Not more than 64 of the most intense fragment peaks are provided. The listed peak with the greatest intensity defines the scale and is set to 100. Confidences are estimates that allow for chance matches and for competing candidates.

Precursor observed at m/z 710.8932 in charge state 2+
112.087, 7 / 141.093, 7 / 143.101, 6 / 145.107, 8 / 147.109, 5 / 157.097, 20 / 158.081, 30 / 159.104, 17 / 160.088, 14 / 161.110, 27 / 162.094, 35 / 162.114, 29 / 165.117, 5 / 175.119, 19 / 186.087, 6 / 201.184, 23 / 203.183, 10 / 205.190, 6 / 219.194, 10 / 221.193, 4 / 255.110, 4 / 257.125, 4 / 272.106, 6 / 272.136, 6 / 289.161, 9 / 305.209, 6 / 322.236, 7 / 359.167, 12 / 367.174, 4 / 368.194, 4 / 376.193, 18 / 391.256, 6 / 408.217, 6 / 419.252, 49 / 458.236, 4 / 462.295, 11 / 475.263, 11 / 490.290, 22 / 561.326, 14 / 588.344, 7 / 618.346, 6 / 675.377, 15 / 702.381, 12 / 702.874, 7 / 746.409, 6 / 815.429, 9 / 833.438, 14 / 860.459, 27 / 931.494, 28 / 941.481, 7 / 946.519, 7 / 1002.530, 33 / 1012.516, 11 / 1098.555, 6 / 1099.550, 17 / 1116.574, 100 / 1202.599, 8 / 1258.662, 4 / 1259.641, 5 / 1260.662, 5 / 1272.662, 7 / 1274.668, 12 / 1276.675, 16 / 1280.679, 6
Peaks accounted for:
immonium R-NH3 112.087
y_1 175.119
int. AGQ 257.125
y_3-NH3 272.136
y_3 289.161
cleaved tag 305.209
y_4-NH3 359.167
y_4 376.193
a_1 391.256
b_1 419.252
y_5-NH3 458.236
a_2 462.295
y_5 475.263
b_2 490.290
b_3 561.326
y_6 588.344
b_4 618.346
y_7 675.377
parent-NH3^2+ 702.381
b_5 746.409
b_6-H2O 815.429
b_6 833.438
y_9 860.459
y_10 931.494
b_7 946.519
y_11 1002.530
Suggested sequence: (+304.21)-NAAGQSLVSGGR
P(correct): 0.99
Mods: an iTRAQ 8-plex tag on the N-terminus
Mass error: -1.3 ppm
Bond coverage: 10 of 11
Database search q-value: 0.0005
Residues the ladder does not order: none

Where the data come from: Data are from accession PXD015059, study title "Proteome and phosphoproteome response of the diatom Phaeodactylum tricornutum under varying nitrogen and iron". Derived from Phaeodactylum tricornutum. The diatom Phaeodactylum tricornutum was grown under varying iron levels over a diel cycle, or under short-term nitrogen changes with different nitrogen sources. The proteome and phosphoproteome were profiled with iTRAQ labelling to find phosphorylation changes tied to nutrient status. Recorded for this sample: material: cells. The digestion used trypsin. The experiment used LTQ Orbitrap Velos as its mass spectrometer.